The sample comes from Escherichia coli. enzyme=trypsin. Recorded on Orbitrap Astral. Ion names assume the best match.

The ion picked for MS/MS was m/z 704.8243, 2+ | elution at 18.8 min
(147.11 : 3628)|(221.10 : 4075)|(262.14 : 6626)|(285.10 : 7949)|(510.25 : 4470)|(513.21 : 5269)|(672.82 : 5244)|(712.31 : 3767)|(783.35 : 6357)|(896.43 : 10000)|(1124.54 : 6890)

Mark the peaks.
147.11 -> y(1) | 221.10 -> b(2)-CH4SO | 262.14 -> y(2) | 285.10 -> b(2) | 510.25 -> y(4) | 513.21 -> b(4) | 672.82 -> precursor-CH4SO++ | 712.31 -> y(6) | 783.35 -> y(7) | 896.43 -> y(8) | 1124.54 -> y(10)

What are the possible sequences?
M[Oxidation]HDIIASDTFDK
Posterior probability: 98%

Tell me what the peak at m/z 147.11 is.
It is y(1) at m/z 147.11: the last residue (K), charge 1+.

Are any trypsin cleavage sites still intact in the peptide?
No missed cleavages.